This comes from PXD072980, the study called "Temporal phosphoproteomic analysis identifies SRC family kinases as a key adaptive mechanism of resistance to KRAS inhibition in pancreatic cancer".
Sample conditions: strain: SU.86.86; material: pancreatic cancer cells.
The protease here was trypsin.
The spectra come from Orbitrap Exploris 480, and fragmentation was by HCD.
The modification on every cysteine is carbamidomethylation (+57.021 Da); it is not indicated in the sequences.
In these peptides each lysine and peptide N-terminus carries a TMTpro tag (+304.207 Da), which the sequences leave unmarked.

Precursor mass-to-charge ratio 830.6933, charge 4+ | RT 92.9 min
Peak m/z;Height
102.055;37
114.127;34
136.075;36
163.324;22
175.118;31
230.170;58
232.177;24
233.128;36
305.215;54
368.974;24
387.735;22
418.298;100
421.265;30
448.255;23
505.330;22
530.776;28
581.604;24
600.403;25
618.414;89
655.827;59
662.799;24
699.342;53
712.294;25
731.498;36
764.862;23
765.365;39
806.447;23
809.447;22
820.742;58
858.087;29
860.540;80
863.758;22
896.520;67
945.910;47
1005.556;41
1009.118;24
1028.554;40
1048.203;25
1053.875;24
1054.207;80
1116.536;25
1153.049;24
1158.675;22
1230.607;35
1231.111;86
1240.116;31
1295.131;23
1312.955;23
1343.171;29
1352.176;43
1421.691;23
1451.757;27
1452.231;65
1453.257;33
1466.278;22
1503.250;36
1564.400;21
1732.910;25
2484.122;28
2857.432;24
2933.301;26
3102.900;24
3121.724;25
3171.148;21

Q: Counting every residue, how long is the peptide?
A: The peptide is 20 residues long.

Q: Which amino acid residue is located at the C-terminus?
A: Arginine, R.

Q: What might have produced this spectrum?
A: ISILEPETGKDMSPY[Phospho]EAYKR (confidence 90%); alternatively ISILEPETGKDMSPYEAY[Phospho]KR (confidence 10%)
The fragments leave the site open.

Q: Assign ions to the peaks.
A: 102.055 immonium E, 136.075 immonium Y, 175.118 y1+, 305.215 whole tag, 418.298 b1+, 421.265 y4++, 505.330 b2+, 600.403 b3-H2O+, 618.414 b3+, 655.827 y7++, 699.342 y8++, 731.498 b4+, 764.862 y9++, 765.365 y9++ iso1, 820.742 y15+++, 860.540 b5+, 863.758 y16+++, 896.520 b11++, 1005.556 b13++, 1230.607 y15++, 1231.111 b16-H2O++, 1240.116 b16++, 1295.131 y16++

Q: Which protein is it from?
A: Envoplakin (EVPL, Q92817), residues 1686 to 1705.